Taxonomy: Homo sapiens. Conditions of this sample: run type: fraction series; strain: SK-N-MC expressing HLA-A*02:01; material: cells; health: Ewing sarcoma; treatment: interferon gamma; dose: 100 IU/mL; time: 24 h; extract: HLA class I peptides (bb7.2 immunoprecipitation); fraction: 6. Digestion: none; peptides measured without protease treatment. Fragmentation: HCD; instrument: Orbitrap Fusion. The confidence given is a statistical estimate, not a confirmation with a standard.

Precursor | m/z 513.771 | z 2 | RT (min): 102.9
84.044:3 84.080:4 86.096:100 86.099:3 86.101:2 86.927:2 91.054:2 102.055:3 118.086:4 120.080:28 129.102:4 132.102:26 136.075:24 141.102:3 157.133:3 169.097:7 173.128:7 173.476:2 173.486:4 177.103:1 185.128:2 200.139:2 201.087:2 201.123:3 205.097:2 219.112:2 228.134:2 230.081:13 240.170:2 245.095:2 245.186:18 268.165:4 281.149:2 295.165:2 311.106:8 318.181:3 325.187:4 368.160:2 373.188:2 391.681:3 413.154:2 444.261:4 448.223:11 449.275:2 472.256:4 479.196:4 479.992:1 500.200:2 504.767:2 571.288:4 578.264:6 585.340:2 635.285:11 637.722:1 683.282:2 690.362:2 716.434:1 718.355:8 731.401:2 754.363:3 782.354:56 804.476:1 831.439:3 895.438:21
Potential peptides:
1) YM(+15.99)PAVGFLL [99%]
Modified residues: oxidation on M2
Formula: C50H75N9O12S
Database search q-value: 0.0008
Species: Homo sapiens
Observed mass: 1025.527 Da
Residues the ladder does not order: Y1-M2, P3-A4
Identified fragments:
84.044 3 ?
84.080 4 ?
86.096 100 Imm-L/I
86.099 3 ?
86.101 2 ?
86.927 2 ?
91.054 2 ?
102.055 3 ?
118.086 4 ?
120.080 28 Imm-F
129.102 4 ?
132.102 26 y(1)+
136.075 24 Imm-Y
141.102 3 internal-PA-CO
157.133 3 ?
169.097 7 internal-PA
173.128 7 ?
173.476 2 ?
173.486 4 ?
177.103 1 internal-GF-CO
185.128 2 ?
200.139 2 ?
201.087 2 ?
201.123 3 ?
205.097 2 internal-GF
219.112 2 ?
228.134 2 internal-AVG
230.081 13 ?
240.170 2 ?
245.095 2 internal-M(+15.99)P
245.186 18 y(2)+
268.165 4 internal-PAV
281.149 2 ?
295.165 2 ?
311.106 8 b(2)+
318.181 3 internal-GFL
325.187 4 internal-PAVG
368.160 2 ?
373.188 2 ?
391.681 3 ?
413.154 2 ?
444.261 4 ?
448.223 11 ?
449.275 2 y(4)+
472.256 4 internal-PAVGF
479.196 4 b(4)+
479.992 1 ?
500.200 2 ?
504.767 2 parent-H2O++
571.288 4 b(6)-CH4SO+
578.264 6 b(5)+
585.340 2 internal-PAVGFL
635.285 11 b(6)+
637.722 1 ?
683.282 2 ?
690.362 2 ?
716.434 1 y(7)+
718.355 8 b(7)-CH4SO+
731.401 2 ?
754.363 3 a(7)+
782.354 56 b(7)+
804.476 1 ?
831.439 3 b(8)-CH4SO+
895.438 21 b(8)+